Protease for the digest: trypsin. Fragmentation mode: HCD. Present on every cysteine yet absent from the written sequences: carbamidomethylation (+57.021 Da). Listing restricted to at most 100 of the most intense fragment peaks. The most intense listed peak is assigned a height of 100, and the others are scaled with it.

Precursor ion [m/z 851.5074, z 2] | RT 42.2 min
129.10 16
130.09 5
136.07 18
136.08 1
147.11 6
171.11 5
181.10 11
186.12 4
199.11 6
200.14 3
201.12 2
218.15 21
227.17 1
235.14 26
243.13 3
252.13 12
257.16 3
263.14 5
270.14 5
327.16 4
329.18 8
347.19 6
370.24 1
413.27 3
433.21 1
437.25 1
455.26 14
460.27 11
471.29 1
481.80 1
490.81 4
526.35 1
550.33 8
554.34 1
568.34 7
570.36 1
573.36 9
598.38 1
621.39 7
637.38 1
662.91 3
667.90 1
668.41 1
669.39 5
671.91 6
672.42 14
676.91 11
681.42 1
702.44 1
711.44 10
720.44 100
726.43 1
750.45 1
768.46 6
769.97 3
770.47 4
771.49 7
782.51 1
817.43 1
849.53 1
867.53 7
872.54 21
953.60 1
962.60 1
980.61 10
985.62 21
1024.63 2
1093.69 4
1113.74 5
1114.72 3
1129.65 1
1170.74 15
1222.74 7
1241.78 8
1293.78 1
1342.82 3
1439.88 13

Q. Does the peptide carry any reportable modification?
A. Modifications to report: none.

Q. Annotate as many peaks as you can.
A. 147.11: y1 +K, 218.15: y2 +A, 347.19: y3 +E, 460.27: y4 +L, 573.36: y5 +I, 672.42: y6 +V, 771.49: y7 +V, 872.54: y8 +T, 985.62: y9 +L, 1170.74: y11 +GK, 1241.78: y12 +A, 621.39: y12++, 1342.82: y13 +T, 671.91: y13++, 1439.88: y14 +P, 720.44: y14++, 769.97: y15++ +V, 263.14: b2 +YV, 1129.65: b11, 129.10: y1-H2O, 130.09: y1-NH3, 200.14: y2-H2O, 201.12: y2-NH3, 329.18: y3-H2O, 662.91: y13-H2O++, 711.44: y14-H2O++, 235.14: a2, 171.11: int(PT-CO), 181.10: int(PT-H2O), 186.12: int(GK), 199.11: int(PT), 227.17: int(IL), 243.13: int(LE), 252.13: int(PTA-H2O), 257.16: int(AGK), 270.14: int(PTA), 327.16: int(PTAG), 370.24: int(AGKL), 413.27: int(LTVV), 455.26: int(PTAGK), 568.34: int(PTAGKL), 136.07: imm(Y), 770.47: y15++ 13C

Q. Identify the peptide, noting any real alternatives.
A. YVPTAGKLTVVILEAK - 99%

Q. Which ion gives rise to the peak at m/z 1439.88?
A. The ion observed at m/z 1439.88 is y14. It represents the last 14 residues (PTAGKLTVVILEAK), charge 1+.